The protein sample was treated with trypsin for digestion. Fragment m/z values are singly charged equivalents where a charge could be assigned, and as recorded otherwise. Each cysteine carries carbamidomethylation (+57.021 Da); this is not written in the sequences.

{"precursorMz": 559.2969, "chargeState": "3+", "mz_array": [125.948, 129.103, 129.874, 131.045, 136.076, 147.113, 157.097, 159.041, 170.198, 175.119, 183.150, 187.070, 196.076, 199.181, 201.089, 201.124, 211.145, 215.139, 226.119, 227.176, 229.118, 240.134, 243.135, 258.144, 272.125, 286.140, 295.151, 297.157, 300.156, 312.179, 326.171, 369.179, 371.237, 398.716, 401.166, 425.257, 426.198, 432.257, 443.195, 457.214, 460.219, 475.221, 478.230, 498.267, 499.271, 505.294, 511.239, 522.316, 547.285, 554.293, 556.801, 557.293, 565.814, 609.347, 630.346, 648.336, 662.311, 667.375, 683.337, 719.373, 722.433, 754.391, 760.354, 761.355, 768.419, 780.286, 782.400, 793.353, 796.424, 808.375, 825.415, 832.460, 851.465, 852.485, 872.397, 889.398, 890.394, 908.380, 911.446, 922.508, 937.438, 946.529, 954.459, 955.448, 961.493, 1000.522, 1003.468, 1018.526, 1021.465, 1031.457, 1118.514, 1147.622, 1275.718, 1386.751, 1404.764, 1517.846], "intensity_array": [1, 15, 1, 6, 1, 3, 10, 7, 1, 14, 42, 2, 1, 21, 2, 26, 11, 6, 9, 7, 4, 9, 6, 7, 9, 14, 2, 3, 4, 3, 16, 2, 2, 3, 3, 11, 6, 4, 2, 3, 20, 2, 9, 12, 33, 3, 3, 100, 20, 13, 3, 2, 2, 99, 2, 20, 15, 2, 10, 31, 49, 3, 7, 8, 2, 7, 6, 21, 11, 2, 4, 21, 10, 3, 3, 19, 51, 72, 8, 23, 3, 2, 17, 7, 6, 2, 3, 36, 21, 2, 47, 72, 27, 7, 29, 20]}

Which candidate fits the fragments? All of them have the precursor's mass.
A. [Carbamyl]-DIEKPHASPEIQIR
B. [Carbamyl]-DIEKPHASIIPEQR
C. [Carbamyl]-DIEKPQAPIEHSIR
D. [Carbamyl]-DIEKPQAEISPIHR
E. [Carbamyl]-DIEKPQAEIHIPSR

Answer: D

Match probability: 0.85
Marked peaks: 131.045 (a1), 159.041 (b1), 175.119 (y1), 272.125 (b2), 295.151 (y2-NH3), 297.157 (int(PQA)), 312.179 (y2), 369.179 (b6-NH3^2), 401.166 (b3), 426.198 (int(PQAE)), 505.294 (y4-NH3), 522.316 (y4), 609.347 (y5), 722.433 (y6), 825.415 (b7), 851.465 (y7), 922.508 (y8), 937.438 (b8-NH3), 954.459 (b8), 1147.622 (y10), 1275.718 (y11), 1386.751 (y12-H2O), 1404.764 (y12), 1517.846 (y13)